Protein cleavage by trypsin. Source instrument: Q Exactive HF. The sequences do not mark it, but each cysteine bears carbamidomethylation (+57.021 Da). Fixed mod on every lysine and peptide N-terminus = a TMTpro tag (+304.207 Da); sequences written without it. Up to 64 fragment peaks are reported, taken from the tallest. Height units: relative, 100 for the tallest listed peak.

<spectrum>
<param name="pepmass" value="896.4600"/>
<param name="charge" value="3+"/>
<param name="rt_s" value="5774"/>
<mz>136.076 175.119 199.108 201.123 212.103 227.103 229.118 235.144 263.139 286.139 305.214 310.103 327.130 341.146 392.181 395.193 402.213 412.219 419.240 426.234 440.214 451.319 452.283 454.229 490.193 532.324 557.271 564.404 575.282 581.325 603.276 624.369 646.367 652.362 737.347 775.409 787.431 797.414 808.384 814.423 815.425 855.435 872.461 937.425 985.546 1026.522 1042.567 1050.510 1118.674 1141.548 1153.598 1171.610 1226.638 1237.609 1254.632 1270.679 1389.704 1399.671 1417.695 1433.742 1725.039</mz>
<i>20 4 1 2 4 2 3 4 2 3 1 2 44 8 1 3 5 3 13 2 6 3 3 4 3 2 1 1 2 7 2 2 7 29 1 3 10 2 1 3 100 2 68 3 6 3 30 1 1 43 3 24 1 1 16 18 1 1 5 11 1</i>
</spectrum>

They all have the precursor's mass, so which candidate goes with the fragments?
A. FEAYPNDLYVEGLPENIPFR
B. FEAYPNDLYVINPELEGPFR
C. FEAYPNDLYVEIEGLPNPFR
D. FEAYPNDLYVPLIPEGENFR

Option A.

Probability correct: 99%
Marked peaks: b4 = 815.425 | y7 = 872.461 | PND internal = 327.130 | b7 = 1141.548 | y9 = 1042.567 | b3 = 652.362 | y10 = 1171.610 | immonium Y = 136.076 | y11 = 1270.679 | b8 = 1254.632 | y3 = 419.240 | y12 = 1433.742 | a4 = 787.431 | PEN internal = 341.146 | b2 = 581.325 | y5 = 646.367 | y8 = 985.546 | PNDL internal = 440.214 | y3-NH3 = 402.213 | b9 = 1417.695 | PN internal = 212.103 | YV-CO internal = 235.144 | y1 = 175.119 | LPEN internal = 454.229 | YPND internal = 490.193 | b6 = 1026.522 | VEG internal = 286.139 | b1 = 452.283 | y10-H2O = 1153.598 | y6 = 775.409 | DL internal = 229.118 | b4-H2O = 797.414 | y7-NH3 = 855.435 | y4 = 532.324 | PE internal = 227.103 | YV internal = 263.139 | PNDLY internal = 603.276 | a3 = 624.369 | DL-CO internal = 201.123 | b8-NH3 = 1237.609 | whole tag = 305.214 | PE-CO internal = 199.108 | a9 = 1389.704 | DLY internal = 392.181 | a8 = 1226.638